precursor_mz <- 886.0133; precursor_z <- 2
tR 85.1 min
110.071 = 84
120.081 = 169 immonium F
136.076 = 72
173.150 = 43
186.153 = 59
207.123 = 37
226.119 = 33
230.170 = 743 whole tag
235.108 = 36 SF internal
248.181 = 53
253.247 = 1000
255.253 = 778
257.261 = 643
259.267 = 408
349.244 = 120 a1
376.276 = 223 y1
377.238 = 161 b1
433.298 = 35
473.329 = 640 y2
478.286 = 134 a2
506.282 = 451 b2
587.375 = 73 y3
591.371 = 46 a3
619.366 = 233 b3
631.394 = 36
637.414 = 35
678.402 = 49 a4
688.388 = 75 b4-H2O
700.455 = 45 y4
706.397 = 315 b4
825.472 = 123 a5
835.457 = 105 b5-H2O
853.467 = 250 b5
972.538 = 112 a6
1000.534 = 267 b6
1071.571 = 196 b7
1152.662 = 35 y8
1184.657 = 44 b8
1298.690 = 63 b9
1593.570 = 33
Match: [TMT6plex]-FELSFFALNPK[TMT6plex]
ID confidence: secure
Modified residues: a TMT 6/10/11-plex tag on the N-terminus and a TMT 6/10/11-plex tag on K11
Calculated mass: 1770.0122 Da
Error: -0.1 ppm
Protein match: argininosuccinate synthase (KIW84_054050, A0A9D4WWL8)
Residues: 208-218
Species: Pisum sativum
Observed mass: 1770.012 Da
Order not fixed by the main ion series: none

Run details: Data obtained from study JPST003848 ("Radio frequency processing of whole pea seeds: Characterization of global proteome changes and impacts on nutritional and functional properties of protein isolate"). This one is from Lathyrus oleraceus subsp. oleraceus. Protein cleavage by trypsin. The instrument used was Q Exactive.